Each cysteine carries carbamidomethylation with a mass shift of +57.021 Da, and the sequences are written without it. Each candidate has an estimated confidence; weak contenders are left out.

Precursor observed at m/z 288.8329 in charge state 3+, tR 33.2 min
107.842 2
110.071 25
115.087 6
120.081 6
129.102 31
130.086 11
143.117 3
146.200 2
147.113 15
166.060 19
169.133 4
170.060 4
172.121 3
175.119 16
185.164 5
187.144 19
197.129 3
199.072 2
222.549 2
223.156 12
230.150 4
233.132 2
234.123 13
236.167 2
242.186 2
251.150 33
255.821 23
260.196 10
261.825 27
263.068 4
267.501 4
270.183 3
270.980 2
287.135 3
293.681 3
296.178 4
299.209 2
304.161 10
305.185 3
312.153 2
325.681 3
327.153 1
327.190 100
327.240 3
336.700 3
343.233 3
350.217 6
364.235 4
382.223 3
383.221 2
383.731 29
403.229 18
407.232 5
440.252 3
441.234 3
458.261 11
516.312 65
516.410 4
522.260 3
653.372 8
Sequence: KTLDM[Oxidation]IK
Estimated probability: 75%
Alternatives: TIKDM[Oxidation]LK (prob. 10%)
The fragments do not clearly separate these candidates.
Peak assignments, assuming the first: y1-H2O at 129.102 | y1-NH3 at 130.086 | y1 at 147.113 | b3++ at 172.121 | b2 at 230.150 | y2-H2O at 242.186 | y2 at 260.196 | prec-CH4SO+++ at 267.501 | b3 at 343.233 | y3 at 407.232 | b4-H2O at 440.252 | b4-NH3 at 441.234 | b4 at 458.261 | y4 at 522.260
Further peaks fit a co-eluting peptide: VIHLVER/3 at m/z 289.18, with y1 at 175.119 | y2 at 304.161 | b3 at 350.217 | y3 at 403.229 | y4 at 516.312 | y5 at 653.372

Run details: The specimen is from Cricetulus griseus. Recorded for this sample: strain: CHO-K1 (monoclonal antibody producing); material: cells; medium: SFM-II; treatment: 37 °C (no shift). Digestion: trypsin. Instrument: Orbitrap Eclipse; fragmentation: HCD.